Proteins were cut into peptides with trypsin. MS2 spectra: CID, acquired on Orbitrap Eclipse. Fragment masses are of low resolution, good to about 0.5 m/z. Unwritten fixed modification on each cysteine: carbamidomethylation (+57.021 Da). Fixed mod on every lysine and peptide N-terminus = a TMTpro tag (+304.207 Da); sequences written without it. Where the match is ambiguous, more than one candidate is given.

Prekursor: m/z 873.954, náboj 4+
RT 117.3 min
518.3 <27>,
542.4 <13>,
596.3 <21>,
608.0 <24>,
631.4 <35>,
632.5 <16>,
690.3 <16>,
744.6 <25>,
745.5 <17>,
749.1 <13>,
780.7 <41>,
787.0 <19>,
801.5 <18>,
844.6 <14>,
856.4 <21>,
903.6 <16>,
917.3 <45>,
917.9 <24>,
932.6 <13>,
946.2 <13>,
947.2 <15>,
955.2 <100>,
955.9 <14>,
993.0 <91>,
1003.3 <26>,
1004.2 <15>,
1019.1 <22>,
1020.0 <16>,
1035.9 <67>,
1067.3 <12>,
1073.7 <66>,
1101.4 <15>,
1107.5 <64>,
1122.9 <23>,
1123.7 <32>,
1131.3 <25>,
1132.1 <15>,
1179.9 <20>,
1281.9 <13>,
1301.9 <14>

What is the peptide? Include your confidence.
EQQLQSTLQQAQGFHSEIEDFLLELTR (0.99)

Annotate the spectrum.
518.3 y4
631.4 y5
632.5 y5 isotope
690.3 b3
744.6 y6
780.7 b11++
801.5 y13++
903.6 y15++ or a5
1003.3 y17++
1067.3 y18++
1131.3 y19++
1179.9 b18++
1281.9 y22++
1301.9 b20++

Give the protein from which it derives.
Microtubule-actin cross-linking factor 1, isoforms 6/7 (MACF1, O94854), residues 2451 to 2477.